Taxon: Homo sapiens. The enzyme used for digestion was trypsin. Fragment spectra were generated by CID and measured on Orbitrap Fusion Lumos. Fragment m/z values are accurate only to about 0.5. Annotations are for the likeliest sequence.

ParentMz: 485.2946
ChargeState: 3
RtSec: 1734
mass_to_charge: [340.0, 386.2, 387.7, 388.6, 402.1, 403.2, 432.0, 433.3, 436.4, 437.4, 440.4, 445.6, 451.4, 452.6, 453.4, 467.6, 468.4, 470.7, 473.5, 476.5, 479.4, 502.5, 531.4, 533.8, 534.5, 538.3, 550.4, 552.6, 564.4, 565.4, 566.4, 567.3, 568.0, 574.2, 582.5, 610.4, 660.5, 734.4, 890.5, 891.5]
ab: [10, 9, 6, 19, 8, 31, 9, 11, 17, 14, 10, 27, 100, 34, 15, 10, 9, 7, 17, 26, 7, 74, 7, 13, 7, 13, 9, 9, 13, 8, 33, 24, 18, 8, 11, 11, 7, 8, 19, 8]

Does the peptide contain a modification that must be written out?
Yes. Modification entry: a TMTpro tag on the N-terminus and a TMTpro tag on K7.

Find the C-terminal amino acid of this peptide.
Lysine, symbol K.

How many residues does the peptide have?
The peptide has 7 residues.

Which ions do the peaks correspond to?
451.4: y1 +K[TMTpro]
564.4: y2 +L
531.4: b2 +[TMTpro]-IL
660.5: b3 +E
890.5: b5 +DD
502.5: b6²⁺ +L
433.3: y1-H2O
388.6: b4²⁺ or y4-H2O²⁺
479.4: p-H2O³⁺
452.6: y1+i
891.5: b5+i

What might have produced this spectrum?
[TMTpro]-ILEDDLK[TMTpro] - 85%

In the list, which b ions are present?
b2, b3, b5 and b6.

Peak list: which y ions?
y1 and y2.

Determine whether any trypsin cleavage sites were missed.
Zero.